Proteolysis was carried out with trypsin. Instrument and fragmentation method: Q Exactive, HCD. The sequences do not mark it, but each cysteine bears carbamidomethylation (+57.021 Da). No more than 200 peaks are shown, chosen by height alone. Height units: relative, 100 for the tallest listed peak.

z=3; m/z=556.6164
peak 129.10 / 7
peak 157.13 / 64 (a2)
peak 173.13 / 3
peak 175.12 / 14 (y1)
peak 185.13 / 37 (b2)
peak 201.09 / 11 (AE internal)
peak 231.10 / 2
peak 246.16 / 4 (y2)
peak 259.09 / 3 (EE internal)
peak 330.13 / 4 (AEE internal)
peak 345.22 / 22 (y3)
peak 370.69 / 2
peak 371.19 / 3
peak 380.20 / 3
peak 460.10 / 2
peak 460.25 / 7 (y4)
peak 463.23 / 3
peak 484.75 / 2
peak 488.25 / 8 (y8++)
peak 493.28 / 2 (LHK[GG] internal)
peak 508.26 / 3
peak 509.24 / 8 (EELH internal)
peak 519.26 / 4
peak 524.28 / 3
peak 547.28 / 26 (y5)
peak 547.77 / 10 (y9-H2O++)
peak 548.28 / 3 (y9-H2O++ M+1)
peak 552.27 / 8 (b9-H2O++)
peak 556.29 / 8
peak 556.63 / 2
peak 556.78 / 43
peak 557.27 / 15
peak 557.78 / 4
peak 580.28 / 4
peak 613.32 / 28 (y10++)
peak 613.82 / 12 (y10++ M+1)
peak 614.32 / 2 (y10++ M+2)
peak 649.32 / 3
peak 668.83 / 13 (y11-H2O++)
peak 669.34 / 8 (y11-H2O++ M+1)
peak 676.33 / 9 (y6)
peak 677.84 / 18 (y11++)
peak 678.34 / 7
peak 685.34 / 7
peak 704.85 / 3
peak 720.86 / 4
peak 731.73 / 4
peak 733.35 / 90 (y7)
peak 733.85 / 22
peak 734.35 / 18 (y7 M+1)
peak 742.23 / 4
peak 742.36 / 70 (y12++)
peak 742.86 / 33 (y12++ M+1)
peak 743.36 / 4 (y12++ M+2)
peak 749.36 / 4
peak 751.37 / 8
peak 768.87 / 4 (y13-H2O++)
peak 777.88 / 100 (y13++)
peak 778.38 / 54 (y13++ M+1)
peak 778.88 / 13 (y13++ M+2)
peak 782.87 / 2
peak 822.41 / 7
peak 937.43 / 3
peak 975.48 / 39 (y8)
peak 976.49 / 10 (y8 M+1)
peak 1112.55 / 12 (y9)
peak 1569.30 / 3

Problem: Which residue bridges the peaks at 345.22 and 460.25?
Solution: The interval measures 115.03 and matches aspartate (D), residue mass 115.03.

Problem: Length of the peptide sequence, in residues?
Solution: Residue count: 14.

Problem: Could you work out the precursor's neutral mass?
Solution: Using (m/z − 1.00728) × 3, the mass is 1666.827 Da.

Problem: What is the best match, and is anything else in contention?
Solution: LAEELHK[GG]GESDVAR
Conf.: 99%

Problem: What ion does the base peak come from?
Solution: Ion: y13++. m/z: 777.88. Corresponds to the last 13 residues (AEELHKGESDVAR), charge 2+.

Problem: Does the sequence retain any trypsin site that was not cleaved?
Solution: No.

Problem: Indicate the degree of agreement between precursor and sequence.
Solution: Referenced to the computed m/z of 556.6164, the error is -0.1 ppm.

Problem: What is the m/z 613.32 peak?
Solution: The identity of the m/z 613.32 peak is y10++: the last 10 residues (LHKGESDVAR), charge 2+.